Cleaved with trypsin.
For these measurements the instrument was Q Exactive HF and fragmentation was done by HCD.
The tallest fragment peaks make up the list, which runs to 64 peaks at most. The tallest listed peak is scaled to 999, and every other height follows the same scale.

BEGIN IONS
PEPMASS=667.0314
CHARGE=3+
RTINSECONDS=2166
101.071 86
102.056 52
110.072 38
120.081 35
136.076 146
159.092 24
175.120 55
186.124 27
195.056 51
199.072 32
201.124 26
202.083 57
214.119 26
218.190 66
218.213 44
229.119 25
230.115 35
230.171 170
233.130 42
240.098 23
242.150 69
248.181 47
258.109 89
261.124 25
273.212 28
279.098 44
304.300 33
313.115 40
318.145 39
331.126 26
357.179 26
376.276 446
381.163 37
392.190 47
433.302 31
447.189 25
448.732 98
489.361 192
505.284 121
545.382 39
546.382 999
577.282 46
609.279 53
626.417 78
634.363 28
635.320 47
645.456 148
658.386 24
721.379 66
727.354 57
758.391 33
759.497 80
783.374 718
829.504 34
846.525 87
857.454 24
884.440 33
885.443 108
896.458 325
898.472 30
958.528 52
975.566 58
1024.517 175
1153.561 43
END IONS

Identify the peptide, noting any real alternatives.
(+229.16)-SSTYDLQESNVGLK(+229.16)
Confidence: 0.99

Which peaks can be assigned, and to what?
mz,ion
376.276,y1
489.361,y2
546.382,y3
645.456,y4
759.497,y5
846.525,y6
975.566,y7
505.284,b3
783.374,b5
896.458,b6
1024.517,b7
1153.561,b8
829.504,y6-17
186.124,internal-NV-28
201.124,internal-DL-28
202.083,internal-SN
214.119,internal-NV
229.119,internal-DL
230.115,internal-QE-28
240.098,internal-QE-18
242.150,internal-LQ
258.109,internal-QE
279.098,internal-YD
313.115,internal-ESN-18
331.126,internal-ESN
357.179,internal-DLQ
101.071,imm(Q)
102.056,imm(E)
136.076,imm(Y)
230.171,tag ion

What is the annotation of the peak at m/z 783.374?
m/z 783.374 corresponds to b5, i.e. the first 5 residues (SSTYD), charge 1+.